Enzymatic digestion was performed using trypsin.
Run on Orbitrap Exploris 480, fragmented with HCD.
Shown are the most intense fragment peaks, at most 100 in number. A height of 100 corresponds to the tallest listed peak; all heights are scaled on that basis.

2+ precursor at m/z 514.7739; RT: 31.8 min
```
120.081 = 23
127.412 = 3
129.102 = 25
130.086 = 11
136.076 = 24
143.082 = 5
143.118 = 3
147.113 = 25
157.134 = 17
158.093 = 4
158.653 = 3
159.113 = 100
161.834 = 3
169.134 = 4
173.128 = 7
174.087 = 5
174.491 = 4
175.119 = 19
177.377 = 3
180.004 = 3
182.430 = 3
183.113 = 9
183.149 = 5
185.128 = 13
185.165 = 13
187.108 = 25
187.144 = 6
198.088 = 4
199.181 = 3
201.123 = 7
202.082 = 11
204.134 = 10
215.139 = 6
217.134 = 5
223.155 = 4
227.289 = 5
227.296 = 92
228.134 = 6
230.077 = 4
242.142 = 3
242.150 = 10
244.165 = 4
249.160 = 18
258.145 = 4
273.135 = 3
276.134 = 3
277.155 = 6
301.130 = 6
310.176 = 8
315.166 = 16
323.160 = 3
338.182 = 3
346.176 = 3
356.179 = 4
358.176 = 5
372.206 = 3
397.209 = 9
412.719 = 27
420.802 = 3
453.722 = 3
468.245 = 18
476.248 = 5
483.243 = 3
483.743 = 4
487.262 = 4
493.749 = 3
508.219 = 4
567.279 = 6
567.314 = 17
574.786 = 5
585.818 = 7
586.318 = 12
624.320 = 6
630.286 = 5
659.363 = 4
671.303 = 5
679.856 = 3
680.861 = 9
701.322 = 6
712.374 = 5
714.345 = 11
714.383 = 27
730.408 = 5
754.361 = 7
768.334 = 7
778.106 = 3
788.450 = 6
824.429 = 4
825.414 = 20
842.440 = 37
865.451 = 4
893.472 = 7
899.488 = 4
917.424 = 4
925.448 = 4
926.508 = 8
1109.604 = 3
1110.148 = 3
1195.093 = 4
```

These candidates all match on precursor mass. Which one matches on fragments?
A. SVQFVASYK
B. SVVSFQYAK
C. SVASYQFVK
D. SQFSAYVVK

It is A, SVQFVASYK. Ion matches (b and y): 9 for A, 3 for B, 4 for C and 1 for D.

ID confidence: 0.99
Labelled peaks: 120.081 is immonium F; 129.102 is y1-18; 130.086 is y1-17; 136.076 is immonium Y; 147.113 is y1; 159.113 is a2; 187.108 is b2; 228.134 is int VQ; 258.145 is int VAS; 276.134 is int QF; 310.176 is y2; 315.166 is b3; 397.209 is y3; 412.719 is y7-18^2; 468.245 is y4; 567.314 is y5; 714.383 is y6; 824.429 is y7-18; 825.414 is y7-17; 842.440 is y7